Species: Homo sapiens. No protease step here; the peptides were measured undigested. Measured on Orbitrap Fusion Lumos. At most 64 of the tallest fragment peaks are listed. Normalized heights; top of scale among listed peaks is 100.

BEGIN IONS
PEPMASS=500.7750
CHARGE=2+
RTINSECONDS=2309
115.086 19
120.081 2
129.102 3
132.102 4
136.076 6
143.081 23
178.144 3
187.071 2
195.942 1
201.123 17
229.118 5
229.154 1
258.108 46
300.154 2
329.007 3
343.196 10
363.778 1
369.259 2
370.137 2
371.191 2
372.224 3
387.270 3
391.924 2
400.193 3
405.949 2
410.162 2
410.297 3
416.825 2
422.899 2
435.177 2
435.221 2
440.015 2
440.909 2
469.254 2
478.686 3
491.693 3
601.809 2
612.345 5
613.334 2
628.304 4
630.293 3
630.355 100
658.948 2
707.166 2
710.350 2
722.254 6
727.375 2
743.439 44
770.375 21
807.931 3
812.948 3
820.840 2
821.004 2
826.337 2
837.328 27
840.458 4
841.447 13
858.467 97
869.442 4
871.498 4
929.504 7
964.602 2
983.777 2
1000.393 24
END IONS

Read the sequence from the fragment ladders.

The precursor m/z of 500.7750 at charge 2+ translates to a neutral mass of 999.535 Da.

y fragments, read from the C-terminus, starting with one water and one proton (19.018):
y1 132.102: +113.084 = L/I
y3 387.270: +255.168 = tentatively R + V, order unknown
y5 630.355: +243.085 = tentatively D + Q, or E + N, or G + W, order unknown
y6 743.439: +113.084 = L/I
y7 858.467: +115.028 = D
y8 929.504: +71.037 = A
MH+ exceeds the last y ion by 71.04, corresponding to A

b ladder from the N-terminus, baseline proton = 1.007:
b2 143.081: +142.074 = a mass that would fit A + A
b3 258.108: +115.027 = D
b4 371.191: +113.083 = L/I
b 770.375: +399.184 = a gap, not read here
b 869.442: +99.067 = V
End of the b ladder to MH+ - H2O: 113.09 = L/I

Across the two ladders, b 770.375 to the complement of y 387.270: 156.10 = R

These steps get as far as AADL[243.085]RVL, leaving the gaps open. Leu and Ile weigh the same, so both are written L.

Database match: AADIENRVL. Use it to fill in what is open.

243.085 = EN (calculated 243.086)
Whole peptide: calculated 999.535 Da, measured 999.535.

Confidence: very high
Identified fragments: 115.086 is a2 | 132.102 is y1 | 143.081 is b2 | 187.071 is internal-AD | 201.123 is internal-DI-CO | 229.118 is internal-DI | 258.108 is b3 | 300.154 is internal-ADI | 343.196 is a4 | 369.259 is y3-H2O | 371.191 is b4 | 372.224 is y6²⁺ | 387.270 is y3 | 400.193 is internal-ENR | 612.345 is y5-H2O | 613.334 is y5-NH3 | 630.355 is y5 | 743.439 is y6 | 770.375 is b7 | 840.458 is y7-H2O | 841.447 is a8 | 858.467 is y7 | 869.442 is b8 | 929.504 is y8